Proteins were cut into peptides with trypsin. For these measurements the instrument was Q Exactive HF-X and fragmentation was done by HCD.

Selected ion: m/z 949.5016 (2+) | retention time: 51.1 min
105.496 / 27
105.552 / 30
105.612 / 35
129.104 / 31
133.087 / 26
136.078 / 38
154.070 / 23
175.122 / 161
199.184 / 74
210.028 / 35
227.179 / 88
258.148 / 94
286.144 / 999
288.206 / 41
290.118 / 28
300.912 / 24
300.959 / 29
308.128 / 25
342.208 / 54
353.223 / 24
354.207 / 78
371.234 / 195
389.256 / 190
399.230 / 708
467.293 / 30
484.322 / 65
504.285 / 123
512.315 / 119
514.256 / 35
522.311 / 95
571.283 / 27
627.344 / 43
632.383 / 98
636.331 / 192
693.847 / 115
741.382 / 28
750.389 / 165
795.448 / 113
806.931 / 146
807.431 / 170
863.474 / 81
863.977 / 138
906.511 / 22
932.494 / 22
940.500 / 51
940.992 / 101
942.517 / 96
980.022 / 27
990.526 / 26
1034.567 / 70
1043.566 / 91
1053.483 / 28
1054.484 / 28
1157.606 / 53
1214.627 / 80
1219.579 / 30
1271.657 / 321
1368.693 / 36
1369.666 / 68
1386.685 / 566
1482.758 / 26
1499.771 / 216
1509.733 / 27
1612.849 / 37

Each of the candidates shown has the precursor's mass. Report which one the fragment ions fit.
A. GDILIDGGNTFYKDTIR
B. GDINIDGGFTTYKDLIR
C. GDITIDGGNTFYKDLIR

A, namely GDILIDGGNTFYKDTIR.

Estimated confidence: confident, 99%
Interpreted peaks:
y(1): 175.122
y(2): 288.206
y(3): 389.256
y(4): 504.285
y(5): 632.383
y(6): 795.448
y(7): 942.517
y(8): 1043.566
y(9): 1157.606
y(10): 1214.627
y(11): 1271.657
y(11)++: 636.331
y(12): 1386.685
y(12)++: 693.847
y(13): 1499.771
y(13)++: 750.389
y(14): 1612.849
y(14)++: 806.931
y(15)++: 863.474
b(3): 286.144
b(4): 399.230
b(5): 512.315
b(6): 627.344
b(8): 741.382
b(14): 1509.733
y(12)-NH3: 1369.666
a(3): 258.148
a(4): 371.234
a(5): 484.322
precursor-H2O++: 940.500
precursor-NH3++: 940.992
internal IL-CO: 199.184
internal IL: 227.179
internal DIL: 342.208
Imm-Y: 136.078
y(14)++ iso1: 807.431
y(15)++ iso1: 863.977